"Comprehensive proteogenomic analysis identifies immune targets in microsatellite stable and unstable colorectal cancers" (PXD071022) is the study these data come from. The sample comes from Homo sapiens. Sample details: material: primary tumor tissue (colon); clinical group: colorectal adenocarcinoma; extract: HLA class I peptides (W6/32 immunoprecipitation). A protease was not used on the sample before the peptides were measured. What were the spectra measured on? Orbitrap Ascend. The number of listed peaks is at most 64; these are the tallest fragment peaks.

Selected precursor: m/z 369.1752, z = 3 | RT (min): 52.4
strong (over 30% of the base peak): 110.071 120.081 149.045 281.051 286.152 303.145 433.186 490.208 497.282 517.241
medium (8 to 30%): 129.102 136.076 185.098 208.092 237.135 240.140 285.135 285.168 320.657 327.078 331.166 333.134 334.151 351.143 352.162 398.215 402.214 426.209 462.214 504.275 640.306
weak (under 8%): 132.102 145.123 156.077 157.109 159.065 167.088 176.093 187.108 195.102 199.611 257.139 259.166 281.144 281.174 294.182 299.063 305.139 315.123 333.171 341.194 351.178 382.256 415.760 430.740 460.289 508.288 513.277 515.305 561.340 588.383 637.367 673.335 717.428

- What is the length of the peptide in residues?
  9 residues.

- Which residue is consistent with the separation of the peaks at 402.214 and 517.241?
  The peaks are 115.027 apart, matching aspartate (D) with residue mass 115.027.

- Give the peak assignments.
  y(2) = 303.15, y(3) = 402.21, y(4) = 517.24, y(6) = 673.34, b(2) = 286.15, b(3) = 433.19, b(4) = 490.21, y(2)-H2O = 285.14, b(3)-H2O^2+ = 208.09, b(4)-CH4SO = 426.21, b(6)-CH4SO = 640.31, a(4) = 462.21, internal VH = 237.14, internal DVH = 352.16, immonium H = 110.07, immonium F = 120.08

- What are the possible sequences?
  REM(+15.99)GVDVHF - near certain

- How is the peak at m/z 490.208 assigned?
  m/z 490.208 is b(4): the first 4 residues (REMG), charge 1+.

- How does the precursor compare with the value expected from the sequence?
  Error +1.4 ppm vs. calculated m/z 369.1747.